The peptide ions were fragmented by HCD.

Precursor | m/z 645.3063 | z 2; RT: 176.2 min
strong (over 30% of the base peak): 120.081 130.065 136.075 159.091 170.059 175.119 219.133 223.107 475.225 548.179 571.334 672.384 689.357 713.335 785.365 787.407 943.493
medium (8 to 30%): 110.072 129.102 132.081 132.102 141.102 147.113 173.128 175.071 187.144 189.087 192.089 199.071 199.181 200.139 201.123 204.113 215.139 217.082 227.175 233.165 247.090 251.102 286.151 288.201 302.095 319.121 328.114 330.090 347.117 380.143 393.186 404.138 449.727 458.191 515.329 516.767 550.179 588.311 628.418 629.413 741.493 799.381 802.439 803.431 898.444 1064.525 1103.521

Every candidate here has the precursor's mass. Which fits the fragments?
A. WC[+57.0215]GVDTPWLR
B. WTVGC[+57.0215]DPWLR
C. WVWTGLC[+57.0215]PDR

Option A. The counts of b and y ions that match are 9 for A, 4 for B and 3 for C.

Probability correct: 99%
Ions assigned:
- y1, 175.119
- y2, 288.201
- y4, 571.334
- y5, 672.384
- y6, 787.407
- y8, 943.493
- y9, 1103.521
- b2, 347.117
- b3, 404.138
- a2, 319.121
- imm(W), 159.091